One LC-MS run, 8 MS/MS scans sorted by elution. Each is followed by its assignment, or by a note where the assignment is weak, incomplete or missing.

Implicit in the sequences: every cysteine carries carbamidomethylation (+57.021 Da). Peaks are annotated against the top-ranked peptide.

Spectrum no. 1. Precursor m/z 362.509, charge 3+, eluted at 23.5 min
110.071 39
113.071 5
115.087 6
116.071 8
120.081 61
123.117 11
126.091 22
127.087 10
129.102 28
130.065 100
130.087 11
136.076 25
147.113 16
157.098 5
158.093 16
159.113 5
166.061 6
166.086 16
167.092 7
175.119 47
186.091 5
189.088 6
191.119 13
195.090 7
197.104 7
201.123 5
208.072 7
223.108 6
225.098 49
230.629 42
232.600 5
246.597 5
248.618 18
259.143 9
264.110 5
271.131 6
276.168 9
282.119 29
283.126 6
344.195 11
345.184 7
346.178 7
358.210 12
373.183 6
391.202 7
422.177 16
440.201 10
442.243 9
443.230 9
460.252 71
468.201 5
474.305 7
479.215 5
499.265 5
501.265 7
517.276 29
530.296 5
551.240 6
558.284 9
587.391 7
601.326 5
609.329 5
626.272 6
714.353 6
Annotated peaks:
m/z 175.12: y1 +R
m/z 276.17: y2 +T
m/z 460.25: y4 +PS
m/z 230.63: y4++
m/z 517.28: y5 +G
m/z 259.14: y5++
m/z 225.10: b2 +SH
m/z 282.12: b3 +G
m/z 468.20: b4 +W
m/z 626.27: b6 +TG
m/z 158.09: y1-NH3
m/z 345.18: y3-H2O
m/z 346.18: y3-NH3
m/z 442.24: y4-H2O
m/z 443.23: y4-NH3
m/z 499.27: y5-H2O
m/z 264.11: b3-H2O
m/z 551.24: b5-H2O
m/z 197.10: a2
m/z 167.09: int HG-CO
m/z 189.09: int ST
m/z 195.09: int HG
m/z 110.07: imm(H)
Top hit: SHGWTGPSTR (0.99)
Mods: none
Matched intensity: 45%
Protein: Filaggrin (FLG, P20930)
Taxon: Homo sapiens
Cleavage: one end was not made by the enzyme

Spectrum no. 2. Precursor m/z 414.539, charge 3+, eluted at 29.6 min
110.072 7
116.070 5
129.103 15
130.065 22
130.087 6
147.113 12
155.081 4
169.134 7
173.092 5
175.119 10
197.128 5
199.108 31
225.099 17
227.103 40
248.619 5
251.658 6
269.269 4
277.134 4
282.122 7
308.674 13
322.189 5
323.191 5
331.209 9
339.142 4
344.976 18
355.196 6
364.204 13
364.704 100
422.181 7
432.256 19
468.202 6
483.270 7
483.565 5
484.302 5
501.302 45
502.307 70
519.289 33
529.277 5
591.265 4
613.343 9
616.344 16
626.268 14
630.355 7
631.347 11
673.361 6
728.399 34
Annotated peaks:
m/z 175.12: y1 +R
m/z 331.21: y3 +GV
m/z 432.26: y4 +T
m/z 519.29: y5 +S
m/z 616.34: y6 +P
m/z 308.67: y6++
m/z 673.36: y7 +G
m/z 225.10: b2 +SH
m/z 282.12: b3 +G
m/z 468.20: b4 +W
m/z 626.27: b6 +TG
m/z 110.07: imm(H)
Top hit: SHGWTGPSTGVR (0.99)
Mods: none
Matched intensity: 23%
Protein: Filaggrin (FLG, P20930)
Protein positions: 806-817
Taxon: Homo sapiens
Cleavage: one end was not made by the enzyme

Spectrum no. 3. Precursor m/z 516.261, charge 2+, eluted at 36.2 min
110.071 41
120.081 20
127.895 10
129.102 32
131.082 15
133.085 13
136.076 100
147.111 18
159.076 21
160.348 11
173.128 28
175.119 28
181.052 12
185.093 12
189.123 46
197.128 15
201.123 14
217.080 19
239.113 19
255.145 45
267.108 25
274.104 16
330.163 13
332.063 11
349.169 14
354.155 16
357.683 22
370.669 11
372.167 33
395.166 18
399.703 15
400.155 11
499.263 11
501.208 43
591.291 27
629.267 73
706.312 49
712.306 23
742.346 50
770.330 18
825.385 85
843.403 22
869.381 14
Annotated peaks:
m/z 189.12: y2 +VA
m/z 372.17: b3 +AYH
m/z 501.21: b4 +E
m/z 629.27: b5 +Q
m/z 742.35: b6 +L
m/z 843.40: b7 +T
m/z 354.16: b3-H2O
m/z 825.39: b7-H2O
m/z 173.13: int TV-CO
m/z 201.12: int TV
m/z 239.11: int HE-CO
m/z 267.11: int HE
m/z 395.17: int HEQ
m/z 110.07: imm(H)
m/z 136.08: imm(Y)
Top hit: AYHEQLTVA (0.98)
Mods: none
Matched intensity: 54%
Protein: Tubulin alpha-1C chain (TUBA1C, Q9BQE3)
Protein positions: 281-289
Taxon: Homo sapiens
Cleavage: one end was not made by the enzyme

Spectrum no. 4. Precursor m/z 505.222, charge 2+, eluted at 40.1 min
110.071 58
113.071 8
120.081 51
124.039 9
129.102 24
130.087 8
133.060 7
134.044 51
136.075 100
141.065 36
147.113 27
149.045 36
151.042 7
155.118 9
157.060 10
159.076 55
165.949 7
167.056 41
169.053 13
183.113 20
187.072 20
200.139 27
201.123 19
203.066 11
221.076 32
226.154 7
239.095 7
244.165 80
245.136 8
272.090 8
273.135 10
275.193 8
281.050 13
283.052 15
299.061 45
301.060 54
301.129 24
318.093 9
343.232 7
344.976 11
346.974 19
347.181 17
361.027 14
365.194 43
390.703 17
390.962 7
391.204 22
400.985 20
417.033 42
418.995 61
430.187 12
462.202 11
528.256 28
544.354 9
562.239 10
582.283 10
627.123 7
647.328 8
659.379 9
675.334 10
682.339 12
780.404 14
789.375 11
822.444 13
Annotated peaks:
m/z 134.04: y1 +D
m/z 221.08: y2 +S
m/z 365.19: b3 +NLH
m/z 528.26: b4 +Y
m/z 675.33: b5 +F
m/z 789.38: b6 +N
m/z 203.07: y2-H2O
m/z 318.09: y3-NH3
m/z 347.18: b3-H2O
m/z 430.19: b7-NH3++
m/z 200.14: a2
m/z 647.33: a5
m/z 562.24: int HYFN
m/z 110.07: imm(H)
m/z 120.08: imm(F)
m/z 136.08: imm(Y)
Top hit: NLHYFNSD (0.95)
Mods: none
Matched intensity: 34%
Protein: Aldo-keto reductase family 1 member C3 (AKR1C3, P42330)
Protein positions: 302-309
Taxon: Homo sapiens
Cleavage: one end was not made by the enzyme

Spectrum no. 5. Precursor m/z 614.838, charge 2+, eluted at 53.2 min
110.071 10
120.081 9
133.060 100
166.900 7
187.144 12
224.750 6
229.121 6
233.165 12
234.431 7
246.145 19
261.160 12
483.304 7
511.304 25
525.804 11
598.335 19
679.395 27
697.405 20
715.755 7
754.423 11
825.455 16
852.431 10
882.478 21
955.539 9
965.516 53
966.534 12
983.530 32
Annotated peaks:
m/z 133.06: y1 +N
m/z 246.15: y2 +I
m/z 261.16: b2 +IF
m/z 511.30: b4 +IH
m/z 598.34: b5 +S
m/z 697.41: b6 +V
m/z 754.42: b7 +G
m/z 825.46: b8 +A
m/z 882.48: b9 +G
m/z 983.53: b10 +T
m/z 229.12: y2-NH3
m/z 679.40: b6-H2O
m/z 965.52: b10-H2O
m/z 233.17: a2
m/z 955.54: a10
m/z 110.07: imm(H)
m/z 120.08: imm(F)
Top hit: IFIHSVGAGTIN (0.99)
Mods: none
Matched intensity: 83%
Protein: Caspase recruitment domain-containing protein 18 (CARD18, P57730)
Protein positions: 12-23
Taxon: Homo sapiens
Cleavage: one end was not made by the enzyme

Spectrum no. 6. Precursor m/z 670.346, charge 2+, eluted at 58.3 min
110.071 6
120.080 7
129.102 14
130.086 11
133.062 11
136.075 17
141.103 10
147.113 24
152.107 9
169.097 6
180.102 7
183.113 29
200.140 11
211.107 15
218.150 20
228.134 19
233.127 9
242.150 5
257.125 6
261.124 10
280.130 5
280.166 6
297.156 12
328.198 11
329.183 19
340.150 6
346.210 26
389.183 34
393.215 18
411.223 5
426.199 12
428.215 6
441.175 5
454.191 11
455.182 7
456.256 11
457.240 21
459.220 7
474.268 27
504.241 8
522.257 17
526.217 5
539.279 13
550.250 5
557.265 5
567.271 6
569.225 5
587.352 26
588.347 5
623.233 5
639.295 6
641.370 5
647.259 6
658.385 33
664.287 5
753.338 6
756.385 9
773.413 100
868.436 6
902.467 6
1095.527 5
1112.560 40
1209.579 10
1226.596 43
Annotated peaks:
m/z 147.11: y1 +K
m/z 218.15: y2 +A
m/z 346.21: y3 +Q
m/z 474.27: y4 +Q
m/z 587.35: y5 +L
m/z 658.39: y6 +A
m/z 773.41: y7 +D
m/z 902.47: y8 +E
m/z 1112.56: y10 +D(-h2o)L
m/z 1226.60: y11 +N
m/z 228.13: b2 +LN
m/z 567.27: b5 +D(-h2o)LE
m/z 753.34: b7 +DA
m/z 129.10: y1-H2O
m/z 130.09: y1-NH3
m/z 328.20: y3-H2O
m/z 329.18: y3-NH3
m/z 456.26: y4-H2O
m/z 457.24: y4-NH3
m/z 641.37: y6-NH3
m/z 756.39: y7-NH3
m/z 1095.53: y10-NH3
m/z 1209.58: y11-NH3
m/z 211.11: b2-NH3
m/z 550.25: b5-NH3
m/z 664.29: b6-H2O
m/z 200.14: a2
m/z 297.16: a3
m/z 539.28: a5
m/z 242.15: int LQ
m/z 257.13: int QQ
m/z 340.15: int D(-h2o)LE
m/z 428.22: int DALQ
m/z 454.19: int ND(-h2o)LE
Top hit: LND(-h2o)LEDALQQAK (0.80); alternatively LNDLE(-h2o)DALQQAK (0.10)
Localization is not certain.
Protein: Keratin, type II cytoskeletal 1 (KRT1, P04264)
Protein positions: 444-455
Taxon: Homo sapiens

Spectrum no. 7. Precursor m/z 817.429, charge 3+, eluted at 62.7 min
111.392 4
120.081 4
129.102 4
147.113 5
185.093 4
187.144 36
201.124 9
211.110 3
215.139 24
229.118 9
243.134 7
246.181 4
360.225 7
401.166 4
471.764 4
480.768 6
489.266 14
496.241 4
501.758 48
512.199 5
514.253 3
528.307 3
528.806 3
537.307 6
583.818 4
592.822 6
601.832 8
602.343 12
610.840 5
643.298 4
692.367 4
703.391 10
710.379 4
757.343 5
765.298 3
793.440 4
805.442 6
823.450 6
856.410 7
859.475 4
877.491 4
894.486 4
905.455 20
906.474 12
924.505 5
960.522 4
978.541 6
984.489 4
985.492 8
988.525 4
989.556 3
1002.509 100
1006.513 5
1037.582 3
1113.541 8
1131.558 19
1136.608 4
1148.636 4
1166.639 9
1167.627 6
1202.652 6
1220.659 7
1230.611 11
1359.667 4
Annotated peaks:
m/z 147.11: y1 +K
m/z 246.18: y2 +V
m/z 360.23: y3 +N
m/z 489.27: y4 +E
m/z 602.34: y5 +I
m/z 703.39: y6 +T
m/z 905.46: y8 +SD
m/z 1002.51: y9 +P
m/z 501.76: y9++
m/z 1131.56: y10 +E
m/z 1230.61: y11 +V
m/z 1359.67: y12 +E
m/z 215.14: b2 +TL
m/z 877.49: b7
m/z 978.54: b8 +T
m/z 1220.66: b10 +LE
m/z 610.84: b10++
m/z 129.10: y1-H2O
m/z 984.49: y9-H2O
m/z 985.49: y9-NH3
m/z 1113.54: y10-H2O
m/z 859.48: b7-H2O
m/z 960.52: b8-H2O
m/z 480.77: b8-H2O++
m/z 537.31: b9-H2O++
m/z 1202.65: b10-H2O
m/z 601.83: b10-H2O++
m/z 187.14: a2
m/z 185.09: int PS
m/z 201.12: int EV-CO
m/z 211.11: int EV-H2O
m/z 229.12: int EV
m/z 243.13: int LE
m/z 401.17: int PSDT
m/z 514.25: int PSDTI
m/z 643.30: int PSDTIE
Top hit: TLTGK(hex)TITLEVEPSDTIENVK (0.85)
Mods: a hexose on K5
Matched intensity: 76%

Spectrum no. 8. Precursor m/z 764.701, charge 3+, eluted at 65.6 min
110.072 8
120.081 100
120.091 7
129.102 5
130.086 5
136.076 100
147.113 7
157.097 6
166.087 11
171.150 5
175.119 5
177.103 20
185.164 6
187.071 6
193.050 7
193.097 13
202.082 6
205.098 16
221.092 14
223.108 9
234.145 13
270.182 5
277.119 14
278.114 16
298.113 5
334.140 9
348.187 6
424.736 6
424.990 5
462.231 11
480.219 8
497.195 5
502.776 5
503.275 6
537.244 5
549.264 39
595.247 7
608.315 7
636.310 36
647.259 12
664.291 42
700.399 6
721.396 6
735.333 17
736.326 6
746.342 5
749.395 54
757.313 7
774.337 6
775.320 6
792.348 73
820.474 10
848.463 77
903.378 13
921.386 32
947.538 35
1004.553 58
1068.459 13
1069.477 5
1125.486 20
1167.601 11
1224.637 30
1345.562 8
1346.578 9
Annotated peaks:
m/z 147.11: y1 +K
m/z 234.15: y2 +S
m/z 348.19: y3 +N
m/z 462.23: y4 +N
m/z 549.26: y5 +S
m/z 664.29: y6 +N(deam)
m/z 735.33: y7 +A
m/z 792.35: y8 +G
m/z 921.39: y9 +E
m/z 1068.46: y10 +F
m/z 1125.49: y11 +G
m/z 1345.56: y13 +GY
m/z 480.22: b4
m/z 537.24: b5 +G
m/z 636.31: b6 +V
m/z 749.40: b7 +L
m/z 848.46: b8 +V
m/z 424.74: b8++
m/z 947.54: b9 +V
m/z 1004.55: b10 +G
m/z 502.78: b10++
m/z 1224.64: b12 +YG
m/z 129.10: y1-H2O
m/z 130.09: y1-NH3
m/z 166.09: y3-NH3++
m/z 223.11: y4-NH3++
m/z 647.26: y6-NH3
m/z 774.34: y8-H2O
m/z 775.32: y8-NH3
m/z 903.38: y9-H2O
m/z 608.32: a6
m/z 721.40: a7
m/z 157.10: int GV
m/z 177.10: int GF-CO
m/z 187.07: int EG
m/z 193.10: int GY-CO
m/z 202.08: int SN
m/z 205.10: int GF
m/z 221.09: int GY
m/z 270.18: int GVL
m/z 277.12: int FE
m/z 278.11: int GYG
m/z 334.14: int GFE
m/z 110.07: imm(H)
m/z 120.08: imm(F)
m/z 136.08: imm(Y)
m/z 503.28: b10++ isotope
Top hit: NLDHGVLVVGYGFEGAN(deam)SNNSK (0.95)
Mods: deamidation on N17
Matched intensity: 90%
Protein: Cathepsin L2 (CTSV, O60911)
Protein positions: 274-295
Taxon: Homo sapiens

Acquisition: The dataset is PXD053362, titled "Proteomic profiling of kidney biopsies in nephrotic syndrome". organism=Homo sapiens. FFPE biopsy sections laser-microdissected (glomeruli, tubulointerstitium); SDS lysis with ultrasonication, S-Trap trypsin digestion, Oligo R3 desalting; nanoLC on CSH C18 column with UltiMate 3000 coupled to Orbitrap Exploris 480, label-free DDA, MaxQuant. The protease used was trypsin. Measured on Orbitrap Exploris 480 (HCD).